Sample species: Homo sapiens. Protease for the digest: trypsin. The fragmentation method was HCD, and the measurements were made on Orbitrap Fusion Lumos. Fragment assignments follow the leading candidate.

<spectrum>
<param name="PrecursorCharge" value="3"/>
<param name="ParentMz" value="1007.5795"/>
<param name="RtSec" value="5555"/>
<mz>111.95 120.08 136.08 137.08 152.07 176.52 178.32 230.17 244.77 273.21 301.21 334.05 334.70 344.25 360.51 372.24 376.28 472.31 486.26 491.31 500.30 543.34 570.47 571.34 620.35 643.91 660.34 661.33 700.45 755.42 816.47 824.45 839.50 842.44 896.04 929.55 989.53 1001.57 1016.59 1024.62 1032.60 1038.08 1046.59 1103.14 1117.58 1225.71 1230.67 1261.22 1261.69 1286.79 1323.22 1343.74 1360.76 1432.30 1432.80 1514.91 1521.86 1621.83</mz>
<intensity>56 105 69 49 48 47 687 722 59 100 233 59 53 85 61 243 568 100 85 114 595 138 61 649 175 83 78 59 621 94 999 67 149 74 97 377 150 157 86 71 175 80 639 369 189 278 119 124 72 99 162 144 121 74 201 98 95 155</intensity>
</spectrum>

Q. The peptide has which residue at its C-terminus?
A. K = lysine.

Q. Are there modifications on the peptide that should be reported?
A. Modified: yes (a TMT 6/10/11-plex tag on the N-terminus, a TMT 6/10/11-plex tag on K15 and a TMT 6/10/11-plex tag on K21).

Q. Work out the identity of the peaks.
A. y1 at 376.28; y2 at 491.31; y3 at 620.35; y5 at 816.47; y6 at 929.55; y7 at 1286.79; y7^2+ at 643.91; y8^2+ at 700.45; y9 at 1514.91; y10^2+ at 839.50; y11^2+ at 896.04; y17^2+ at 1225.71; y18^2+ at 1261.22; y20^2+ at 1360.76; b1 at 301.21; b2 at 372.24; b3 at 500.30; b4 at 571.34; b6 at 755.42; b7 at 842.44; b8 at 989.53; b9 at 1117.58; b10 at 1230.67; b11 at 1343.74; b13 at 1621.83; b15^2+ at 1046.59; b16^2+ at 1103.14; b20^2+ at 1323.22; b7-H2O at 824.45; b15-NH3^2+ at 1038.08; a1 at 273.21; a2 at 344.25; a3 at 472.31; a4 at 543.34; precursor-H2O^3+ at 1001.57; F immonium at 120.08; Y immonium at 136.08; cleaved tag at 230.17

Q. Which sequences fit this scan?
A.
#1 [TMT6plex]-AAQAPSSFQLLYDLK[TMT6plex]LPVEDK[TMT6plex] (99%)

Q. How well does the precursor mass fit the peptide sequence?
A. By calculation the m/z is 1007.5807, which means an error of -1.2 ppm.

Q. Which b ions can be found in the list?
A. b1, b2, b3, b4, b6, b7, b8, b9, b10, b11, b13, b15, b16 and b20.

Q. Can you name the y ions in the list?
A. y1, y2, y3, y5, y6, y7, y8, y9, y10, y11, y17, y18 and y20.